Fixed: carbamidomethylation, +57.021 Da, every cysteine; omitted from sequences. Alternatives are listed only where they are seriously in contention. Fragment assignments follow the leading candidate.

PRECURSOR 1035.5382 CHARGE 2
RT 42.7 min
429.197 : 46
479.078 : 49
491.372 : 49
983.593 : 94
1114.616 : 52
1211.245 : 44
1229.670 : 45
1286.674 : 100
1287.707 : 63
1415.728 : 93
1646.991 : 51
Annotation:
| m/z | ion |
|---|---|
| 429.197 | b4 |
| 983.593 | y9 |
| 1114.616 | y10 |
| 1229.670 | y11 |
| 1286.674 | y12 |
| 1415.728 | y13 |
Likeliest peptide: EALDLLEGDMPSAVLLDLR (90%)
Error: -4.6 ppm
Share of listed intensity explained: 63%
Cleavages seen: 6 of 18
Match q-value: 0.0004
Protein: Response regulator (MXAN_1378, Q1DCI8)
Position in protein: 36-54
Organism: Myxococcus xanthus
Precursor neutral mass: 2069.062 Da
Order taken from the database: E1-D4, P11-R19

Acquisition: Organism of origin: Myxococcus xanthus DK 1622. Sample conditions: strain: DK1622 background; material: cells. Digestion was done with trypsin. The fragmentation method was HCD, and the measurements were made on Orbitrap Exploris 480.